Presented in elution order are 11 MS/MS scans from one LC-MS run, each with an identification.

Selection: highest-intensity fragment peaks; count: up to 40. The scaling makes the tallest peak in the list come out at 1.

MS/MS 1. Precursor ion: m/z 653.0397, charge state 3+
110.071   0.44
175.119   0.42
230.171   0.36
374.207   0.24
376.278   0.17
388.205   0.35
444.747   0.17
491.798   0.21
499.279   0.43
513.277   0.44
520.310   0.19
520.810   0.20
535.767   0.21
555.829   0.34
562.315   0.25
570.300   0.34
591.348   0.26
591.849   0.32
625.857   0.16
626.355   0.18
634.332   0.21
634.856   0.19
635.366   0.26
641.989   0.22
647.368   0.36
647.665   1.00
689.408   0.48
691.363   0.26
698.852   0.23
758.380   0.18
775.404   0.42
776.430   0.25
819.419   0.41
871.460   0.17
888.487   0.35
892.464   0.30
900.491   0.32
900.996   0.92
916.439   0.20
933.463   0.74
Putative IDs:
1) (tmt)-GSK(tmt)GGHGAASPSEK(tmt): fairly confident, 90%
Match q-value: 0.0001
Protein: Cytoskeleton-associated protein 4 (CKAP4, Q07065)
Neutral mass: 1956.097 Da
Residues the ladder does not order: G1-H6, P11-E13
Peak annotations: 689.408 (y4) | 110.071 (immonium H) | 230.171 (tag ion) | 647.368 (p-17^3) | 555.829 (b8^2) | 591.849 (b9^2 iso1) | 591.348 (b9^2) | 491.798 (b6^2) | 520.810 (b7^2 iso1) | 520.310 (b7^2) | 626.355 (b10-17^2) | 376.278 (y1) | 625.857 (b10-18^2)

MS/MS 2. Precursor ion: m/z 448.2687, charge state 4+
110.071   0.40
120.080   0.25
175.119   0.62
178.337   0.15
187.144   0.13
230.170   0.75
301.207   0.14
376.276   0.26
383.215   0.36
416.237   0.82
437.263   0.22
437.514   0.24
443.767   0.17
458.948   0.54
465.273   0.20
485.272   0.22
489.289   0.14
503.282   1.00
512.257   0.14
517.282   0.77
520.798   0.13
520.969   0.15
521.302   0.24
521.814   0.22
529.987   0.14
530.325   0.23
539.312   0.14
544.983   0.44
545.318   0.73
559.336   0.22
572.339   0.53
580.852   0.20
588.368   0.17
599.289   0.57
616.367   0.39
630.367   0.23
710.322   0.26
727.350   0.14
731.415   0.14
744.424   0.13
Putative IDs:
1) (tmt)-ADTLTLK(tmt)ERER: confident, 99%
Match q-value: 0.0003
Protein: Septin-2 (SEPTIN2, Q15019)
Neutral mass: 1789.046 Da
Residues the ladder does not order: L6-E10
Peak annotations: 416.237 (b2) | 517.282 (b3) | 230.170 (tag ion) | 175.119 (y1) | 458.948 (y9^3) | 572.339 (y7-17^2) | 530.325 (y6^2) | 630.367 (b4) | 521.814 (y6-17^2) | 465.273 (y5-17^2) | 580.852 (y7^2) | 443.767 (p-18^4) | 539.312 (b10^3) | 731.415 (b5) | 301.207 (b1) | 489.289 (a3)
Apparently also in the isolation window: (tmt)-WSLQSEAHR (3+, m/z 448.24): 383.215 (y3) | 503.282 (b2) | 512.257 (y4) | 599.289 (y5) | 616.367 (b3) | 727.350 (y6) | 744.424 (b4)

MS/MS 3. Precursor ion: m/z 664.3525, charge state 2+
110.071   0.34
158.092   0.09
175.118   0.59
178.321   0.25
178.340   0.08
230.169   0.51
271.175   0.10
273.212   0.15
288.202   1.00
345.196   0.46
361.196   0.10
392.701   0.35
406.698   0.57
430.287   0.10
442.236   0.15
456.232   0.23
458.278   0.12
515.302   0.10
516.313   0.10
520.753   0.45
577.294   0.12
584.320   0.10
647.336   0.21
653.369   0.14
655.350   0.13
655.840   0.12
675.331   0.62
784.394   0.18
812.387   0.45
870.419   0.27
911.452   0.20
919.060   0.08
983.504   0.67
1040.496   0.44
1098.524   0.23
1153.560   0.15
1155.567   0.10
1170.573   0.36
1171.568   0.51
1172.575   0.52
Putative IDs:
1) (tmt)-DLGC(cam)HVELR: confident, 99%
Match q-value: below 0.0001
Protein: Armadillo repeat-containing protein 6 (ARMC6, Q6NXE6)
Neutral mass: 1326.690 Da
Residues the ladder does not order: none
Peak annotations: 288.202 (y2) | 983.504 (y8) | 675.331 (b4) | 175.118 (y1) | 406.698 (b5^2) | 230.169 (tag ion) | 345.196 (b1) | 812.387 (b5) | 520.753 (b7^2) | 1040.496 (b7) | 110.071 (immonium H) | 870.419 (y7) | 456.232 (b6^2) | 647.336 (a4) | 911.452 (b6) | 784.394 (a5) | 653.369 (y5) | 655.350 (p-18^2) | 577.294 (b8^2) | 655.840 (p-17^2) | 458.278 (b2) | 271.175 (y2-17) | 516.313 (y4) | 515.302 (b3) | 430.287 (a2) | 158.092 (y1-17)

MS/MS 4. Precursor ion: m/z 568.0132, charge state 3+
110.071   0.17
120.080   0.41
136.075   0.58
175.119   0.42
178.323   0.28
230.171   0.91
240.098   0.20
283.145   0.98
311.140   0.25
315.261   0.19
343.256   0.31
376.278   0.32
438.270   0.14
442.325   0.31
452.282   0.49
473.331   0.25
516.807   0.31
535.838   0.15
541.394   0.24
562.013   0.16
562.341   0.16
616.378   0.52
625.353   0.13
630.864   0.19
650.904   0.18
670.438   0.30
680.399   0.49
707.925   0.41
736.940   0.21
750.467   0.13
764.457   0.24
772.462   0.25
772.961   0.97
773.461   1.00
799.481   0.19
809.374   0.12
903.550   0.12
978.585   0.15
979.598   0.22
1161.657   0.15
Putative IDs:
1) (tmt)-IVVEEGSK(tmt)NIR: confident, 99%
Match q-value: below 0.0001
Protein: Pyruvate dehydrogenase protein X component, mitochondrial (PDHX, O00330)
Neutral mass: 1701.018 Da
Residues the ladder does not order: G6-K8
Peak annotations: 230.171 (tag ion) | 680.399 (y10^2) | 452.282 (y6^2) | 175.119 (y1) | 707.925 (b9^2) | 516.807 (y7^2) | 343.256 (b1) | 442.325 (b2) | 670.438 (b4) | 541.394 (b3) | 764.457 (b10^2) | 630.864 (y9^2) | 315.261 (a1) | 799.481 (b5) | 650.904 (b8^2) | 562.013 (p-18^3) | 562.341 (p-17^3) | 1161.657 (y8) | 903.550 (y6)

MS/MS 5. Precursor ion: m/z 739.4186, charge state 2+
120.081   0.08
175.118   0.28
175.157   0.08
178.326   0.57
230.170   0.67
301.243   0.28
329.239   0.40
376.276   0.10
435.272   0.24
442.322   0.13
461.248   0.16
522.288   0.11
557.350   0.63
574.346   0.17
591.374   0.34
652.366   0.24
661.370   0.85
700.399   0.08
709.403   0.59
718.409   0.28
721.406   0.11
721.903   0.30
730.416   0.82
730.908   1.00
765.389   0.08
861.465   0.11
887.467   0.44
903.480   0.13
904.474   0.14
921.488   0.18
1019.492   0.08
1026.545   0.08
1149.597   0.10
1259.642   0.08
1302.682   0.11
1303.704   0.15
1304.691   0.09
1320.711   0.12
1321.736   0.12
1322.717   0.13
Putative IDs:
1) (tmt)-VLDTNDRFLR: confident, 99%
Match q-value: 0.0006
Neutral mass: 1476.823 Da
Residues the ladder does not order: T4-D6, F8-L9
Peak annotations: 730.908 (p-17^2) | 730.416 (p-18^2) | 230.170 (tag ion) | 557.350 (b3) | 887.467 (b6) | 329.239 (b1) | 591.374 (y4) | 301.243 (a1) | 175.118 (y1) | 435.272 (y3) | 652.366 (b9^2) | 921.488 (y7) | 574.346 (y4-17) | 461.248 (y7^2) | 1303.704 (b9) | 904.474 (y7-17) | 903.480 (y7-18) | 442.322 (b2) | 522.288 (b7^2) | 1149.597 (y9) | 1026.545 (b7-17) | 120.081 (immonium F) | 1019.492 (y8-17)

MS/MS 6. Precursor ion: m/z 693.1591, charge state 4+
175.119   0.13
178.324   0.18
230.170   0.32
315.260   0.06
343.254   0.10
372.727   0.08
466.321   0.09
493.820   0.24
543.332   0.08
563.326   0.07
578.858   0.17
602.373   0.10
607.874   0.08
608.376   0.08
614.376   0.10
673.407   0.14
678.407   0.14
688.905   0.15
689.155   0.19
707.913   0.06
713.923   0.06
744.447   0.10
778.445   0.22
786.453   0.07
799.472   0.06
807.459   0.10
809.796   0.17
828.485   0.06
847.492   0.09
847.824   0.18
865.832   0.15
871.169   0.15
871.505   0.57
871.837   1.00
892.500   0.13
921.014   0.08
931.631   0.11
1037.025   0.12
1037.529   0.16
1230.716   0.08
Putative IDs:
1) (tmt)-IAEQQK(tmt)AQAEVEGLGK(tmt)GVAR: confident, 99%
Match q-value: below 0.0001
Protein: Plectin (PLEC, Q15149)
Neutral mass: 2768.607 Da
Residues the ladder does not order: A2-E3, Q4-K6, V11-E12, L14-A19
Peak annotations: 230.170 (tag ion) | 493.820 (y8^2) | 778.445 (b10^2) | 689.155 (p-17^4 iso1) | 578.858 (b6^2) | 809.796 (y19^3) | 865.832 (b19^3) | 688.905 (p-17^4) | 678.407 (b8^2) | 175.119 (y1) | 892.500 (b12^2) | 614.376 (b7^2) | 343.254 (b1) | 807.459 (y14^2) | 543.332 (b3) | 608.376 (y10^2 iso1) | 921.014 (b13^2) | 607.874 (y10^2) | 707.913 (y12^2) | 315.260 (a1) | 713.923 (b9^2)

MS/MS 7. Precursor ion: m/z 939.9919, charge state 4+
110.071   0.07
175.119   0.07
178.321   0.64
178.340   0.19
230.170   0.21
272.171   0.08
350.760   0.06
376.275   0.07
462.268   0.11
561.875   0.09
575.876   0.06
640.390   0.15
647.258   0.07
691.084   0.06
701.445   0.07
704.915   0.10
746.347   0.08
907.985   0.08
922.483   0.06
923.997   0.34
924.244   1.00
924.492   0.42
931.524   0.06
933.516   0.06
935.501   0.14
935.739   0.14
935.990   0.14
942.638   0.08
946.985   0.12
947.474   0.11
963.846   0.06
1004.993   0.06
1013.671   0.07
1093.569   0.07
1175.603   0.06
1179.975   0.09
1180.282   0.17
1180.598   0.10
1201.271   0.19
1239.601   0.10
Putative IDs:
1) (tmt)-K(tmt)LLEAHEEQNVDSYTESVK(tmt)EYDSISR: fairly confident, 90%
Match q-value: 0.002
Protein: Alpha-soluble NSF attachment protein (NAPA, P54920)
Neutral mass: 3755.938 Da
Residues the ladder does not order: K1-L2, L3-E4, Q9-D12, S13-D22, S23-S25
Peak annotations: 924.492 (b12-17^2) | 923.997 (b12-18^2) | 230.170 (tag ion) | 640.390 (b7^2) | 935.990 (p-17^4 iso1) | 935.739 (p-17^4) | 935.501 (p-18^4) | 946.985 (y14^2) | 462.268 (y4) | 1239.601 (y19^2) | 704.915 (b8^2) | 942.638 (b4) | 1013.671 (b5) | 175.119 (y1) | 110.071 (immonium H) | 575.876 (b6^2) | 350.760 (b2^2)

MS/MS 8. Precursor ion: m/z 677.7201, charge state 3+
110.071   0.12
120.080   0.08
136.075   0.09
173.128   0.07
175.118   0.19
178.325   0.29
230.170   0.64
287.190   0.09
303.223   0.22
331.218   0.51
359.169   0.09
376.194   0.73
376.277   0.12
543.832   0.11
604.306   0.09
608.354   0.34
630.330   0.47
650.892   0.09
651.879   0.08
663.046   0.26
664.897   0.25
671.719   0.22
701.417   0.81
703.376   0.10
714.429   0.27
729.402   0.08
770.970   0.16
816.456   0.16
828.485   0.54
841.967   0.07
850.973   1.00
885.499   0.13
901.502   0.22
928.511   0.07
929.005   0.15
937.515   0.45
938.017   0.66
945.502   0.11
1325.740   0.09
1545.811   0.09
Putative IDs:
1) (tmt)-TPSDVK(tmt)ELVLDNSR: confident, 99%
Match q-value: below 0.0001
Protein: Acidic leucine-rich nuclear phosphoprotein 32 family member A (ANP32A, P39687)
Neutral mass: 2030.138 Da
Residues the ladder does not order: P2-D4
Peak annotations: 850.973 (y13^2) | 701.417 (y10^2) | 376.194 (y3) | 230.170 (tag ion) | 828.485 (b11^2) | 331.218 (b1) | 630.330 (b4) | 608.354 (b7^2) | 714.429 (b9^2) | 664.897 (b8^2) | 671.719 (p-18^3) | 303.223 (a1) | 175.118 (y1) | 816.456 (y7) | 770.970 (b10^2) | 885.499 (b12^2) | 945.502 (y8) | 543.832 (b6^2) | 703.376 (y6) | 604.306 (y5) | 359.169 (y3-17) | 651.879 (y9^2) | 729.402 (b5) | 841.967 (y13-18^2)

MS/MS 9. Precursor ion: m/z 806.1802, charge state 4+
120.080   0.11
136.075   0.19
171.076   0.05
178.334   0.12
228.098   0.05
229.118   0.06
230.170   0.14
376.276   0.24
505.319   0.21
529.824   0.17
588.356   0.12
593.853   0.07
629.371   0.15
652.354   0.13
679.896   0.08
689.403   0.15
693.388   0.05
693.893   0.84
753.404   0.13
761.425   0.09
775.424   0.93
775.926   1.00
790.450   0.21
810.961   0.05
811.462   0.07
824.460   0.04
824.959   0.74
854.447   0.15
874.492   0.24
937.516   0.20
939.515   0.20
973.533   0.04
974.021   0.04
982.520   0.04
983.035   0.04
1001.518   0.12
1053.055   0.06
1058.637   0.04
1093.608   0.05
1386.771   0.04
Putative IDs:
1) (tmt)-IK(tmt)WGDAGAEYVVESTGVFTTM(ox)EK(tmt): confident, 99%
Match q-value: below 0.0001
Protein: Glyceraldehyde-3-phosphate dehydrogenase (GAPDH, P04406)
Neutral mass: 3220.692 Da
Residues the ladder does not order: I1-D5, A6-G7, E13-V17
Peak annotations: 775.926 (b10^2 iso1) | 775.424 (b10^2) | 693.893 (b9^2) | 824.959 (b11^2) | 376.276 (y1) | 874.492 (b12^2) | 505.319 (y2) | 790.450 (y5-64) | 937.516 (y6-64) | 136.075 (immonium Y) | 529.824 (b5^2) | 689.403 (y4-64) | 629.371 (b8^2) | 854.447 (y5) | 230.170 (tag ion) | 652.354 (y3) | 753.404 (y4) | 588.356 (y3-64) | 1001.518 (y6) | 120.080 (immonium F) | 593.853 (b7^2) | 1053.055 (b16-17^2) | 229.118 (int(VE)) | 1093.608 (y8-64) | 1058.637 (b5) | 974.021 (b14-17^2) | 1386.771 (b9) | 973.533 (b14-18^2)

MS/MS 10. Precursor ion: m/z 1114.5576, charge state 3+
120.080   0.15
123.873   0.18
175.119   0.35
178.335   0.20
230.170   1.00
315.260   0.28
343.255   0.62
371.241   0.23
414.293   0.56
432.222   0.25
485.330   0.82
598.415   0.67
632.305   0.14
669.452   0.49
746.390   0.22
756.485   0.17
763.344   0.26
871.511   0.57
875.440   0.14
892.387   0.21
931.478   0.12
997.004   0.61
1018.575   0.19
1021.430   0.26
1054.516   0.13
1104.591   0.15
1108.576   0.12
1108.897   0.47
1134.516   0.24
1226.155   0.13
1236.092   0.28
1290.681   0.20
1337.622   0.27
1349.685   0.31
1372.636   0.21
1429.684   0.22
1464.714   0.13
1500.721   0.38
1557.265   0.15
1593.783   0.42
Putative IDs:
1) (tmt)-LAALASDFSEDMLQEK(tmt)IEEMAEQER: confident, 99%
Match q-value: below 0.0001
Protein: Nuclear pore complex protein Nup133 (NUP133, Q8WUM0)
Neutral mass: 3340.651 Da
Residues the ladder does not order: S9-E10, L13-E15, A21-E22, Q23-E24
Peak annotations: 230.170 (tag ion) | 485.330 (b3) | 598.415 (b4) | 343.255 (b1) | 997.004 (y14^2) | 871.511 (b7) | 414.293 (b2) | 669.452 (b5) | 1108.897 (p-17^3) | 175.119 (y1) | 1349.685 (b11) | 315.260 (a1) | 1236.092 (y18^2) | 763.344 (y6) | 1021.430 (y8) | 432.222 (y3) | 1134.516 (y9) | 746.390 (y10^2) | 1372.636 (y21^2) | 892.387 (y7) | 1018.575 (b8) | 756.485 (b6) | 120.080 (immonium F) | 1104.591 (b16^2) | 632.305 (y5) | 1054.516 (y15^2) | 931.478 (y13^2)

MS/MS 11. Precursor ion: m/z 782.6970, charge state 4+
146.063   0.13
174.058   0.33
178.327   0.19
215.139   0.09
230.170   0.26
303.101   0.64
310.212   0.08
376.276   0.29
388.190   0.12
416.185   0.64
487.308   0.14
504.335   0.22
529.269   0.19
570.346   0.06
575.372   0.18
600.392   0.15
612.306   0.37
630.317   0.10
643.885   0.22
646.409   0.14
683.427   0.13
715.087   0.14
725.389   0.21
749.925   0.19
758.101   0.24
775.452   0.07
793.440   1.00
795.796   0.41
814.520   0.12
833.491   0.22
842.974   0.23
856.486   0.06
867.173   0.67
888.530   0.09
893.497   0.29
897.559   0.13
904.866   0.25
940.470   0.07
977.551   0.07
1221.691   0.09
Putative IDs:
1) (ac)-MELITILEK(tmt)TVSPDRLELEAAQK(tmt): confident, 99%
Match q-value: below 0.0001
Protein: Importin subunit beta-1 (KPNB1, Q14974)
Neutral mass: 3126.759 Da
Residues the ladder does not order: P13-D14, R15-E17
Peak annotations: 793.440 (y12^2) | 867.173 (y19^3) | 416.185 (b3) | 303.101 (b2) | 795.796 (y17^3) | 612.306 (b5-18) | 174.058 (b1) | 376.276 (y1) | 893.497 (y14^2) | 230.170 (tag ion) | 904.866 (y20^3) | 758.101 (y16^3) | 842.974 (y13^2) | 643.885 (y9^2) | 504.335 (y2) | 833.491 (y18^3) | 725.389 (b6-18) | 529.269 (b4) | 749.925 (y11^2) | 575.372 (y3) | 600.392 (int(LEK(tmt))) | 487.308 (y2-17) | 646.409 (y4) | 715.087 (y15^3) | 146.063 (a1) | 388.190 (a3) | 630.317 (b5) | 888.530 (y6) | 215.139 (int(IT)) | 775.452 (y5) | 856.486 (b7)

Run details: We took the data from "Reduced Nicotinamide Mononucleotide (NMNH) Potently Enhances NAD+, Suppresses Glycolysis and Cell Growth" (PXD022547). Sample species: Homo sapiens. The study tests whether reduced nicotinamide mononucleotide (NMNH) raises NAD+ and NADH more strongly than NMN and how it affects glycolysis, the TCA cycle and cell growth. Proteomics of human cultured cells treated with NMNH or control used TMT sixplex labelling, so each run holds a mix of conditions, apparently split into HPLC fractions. The sample: material: cultured cells. Proteins were subjected to digestion with trypsin. Run on Orbitrap Fusion Lumos, fragmented with HCD.